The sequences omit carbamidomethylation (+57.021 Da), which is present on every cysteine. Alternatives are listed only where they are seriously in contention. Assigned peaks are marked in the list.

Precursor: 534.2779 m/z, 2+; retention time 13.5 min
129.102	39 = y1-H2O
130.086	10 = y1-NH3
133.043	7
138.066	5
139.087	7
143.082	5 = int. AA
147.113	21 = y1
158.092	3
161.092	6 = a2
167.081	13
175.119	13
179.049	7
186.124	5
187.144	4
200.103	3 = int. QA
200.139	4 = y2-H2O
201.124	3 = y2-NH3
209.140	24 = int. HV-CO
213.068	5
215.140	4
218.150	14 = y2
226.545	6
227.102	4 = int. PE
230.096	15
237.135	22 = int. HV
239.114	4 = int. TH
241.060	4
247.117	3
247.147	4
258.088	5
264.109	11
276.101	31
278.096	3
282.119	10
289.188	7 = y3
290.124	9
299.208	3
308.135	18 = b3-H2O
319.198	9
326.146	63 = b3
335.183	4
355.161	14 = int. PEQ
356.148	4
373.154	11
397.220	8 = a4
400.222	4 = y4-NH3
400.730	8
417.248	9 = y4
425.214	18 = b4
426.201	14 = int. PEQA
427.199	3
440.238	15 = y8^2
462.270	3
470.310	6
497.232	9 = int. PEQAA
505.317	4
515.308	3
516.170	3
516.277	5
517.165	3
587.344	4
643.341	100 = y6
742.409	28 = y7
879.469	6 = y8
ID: STHVPEQAAK (99%)
Modified residues: none
Elemental formula: C45H74N14O16
Share of listed intensity explained: 65%
Backbone bonds with an ion: 7 of 9
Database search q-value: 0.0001
Neutral mass: 1066.541 Da
Order not shown by the fragments: S1-T2, P5-E6

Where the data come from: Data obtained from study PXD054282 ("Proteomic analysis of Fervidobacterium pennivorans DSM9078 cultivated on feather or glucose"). Taxon: Fervidobacterium pennivorans DSM 9078. The protein sample was treated with trypsin for digestion. MS used: Orbitrap Exploris 480.